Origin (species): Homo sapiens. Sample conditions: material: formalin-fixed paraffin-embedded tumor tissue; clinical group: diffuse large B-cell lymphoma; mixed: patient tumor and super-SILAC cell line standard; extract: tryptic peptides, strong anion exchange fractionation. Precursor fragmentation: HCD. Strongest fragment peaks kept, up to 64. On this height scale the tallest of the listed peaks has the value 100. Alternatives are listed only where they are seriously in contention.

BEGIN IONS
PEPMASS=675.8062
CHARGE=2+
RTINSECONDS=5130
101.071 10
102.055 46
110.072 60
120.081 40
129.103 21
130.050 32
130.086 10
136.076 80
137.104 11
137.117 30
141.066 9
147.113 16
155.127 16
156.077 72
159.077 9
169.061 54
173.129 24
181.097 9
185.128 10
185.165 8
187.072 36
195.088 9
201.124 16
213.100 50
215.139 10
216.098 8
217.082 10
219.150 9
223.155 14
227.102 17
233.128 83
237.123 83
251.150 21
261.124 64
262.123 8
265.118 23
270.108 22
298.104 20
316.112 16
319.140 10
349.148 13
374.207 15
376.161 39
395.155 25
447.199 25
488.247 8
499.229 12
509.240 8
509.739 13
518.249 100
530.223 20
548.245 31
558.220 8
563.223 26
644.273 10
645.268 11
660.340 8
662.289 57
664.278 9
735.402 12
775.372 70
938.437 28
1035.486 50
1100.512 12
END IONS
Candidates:
1. EGEPYLNTAYGH: confident
Formula: C60H83N15O21
Monoisotopic mass: 1349.5888 Da
Error: +6.7 ppm
Intensity explained: 66%
Bonds covered: 10 of 11
Protein match: Transmembrane 6 superfamily member 1 (TM6SF1, Q9BZW5)
Residues: 98-109
Organism: Homo sapiens
Annotated peaks: a1 102.055, immonium H 110.072, immonium Y 136.076, y1 156.077, a2 159.077, b2-H2O 169.061, b2 187.072, y2-H2O 195.088, y2 213.100, internal NT 216.098, internal EP 227.102, internal PY-CO 233.128, internal PY 261.124, b3-H2O 298.104, b3 316.112, internal PYL 374.207, y3 376.161, b4-H2O 395.155, y4 447.199, internal PYLN 488.247, y9-H2O^2 509.240, y9-NH3^2 509.739, y9^2 518.249, y5 548.245, b5-H2O 558.220, y6-H2O 644.273, y6-NH3 645.268, internal PYLNTA 660.340, y6 662.289, y7 775.372, y8 938.437, y9 1035.486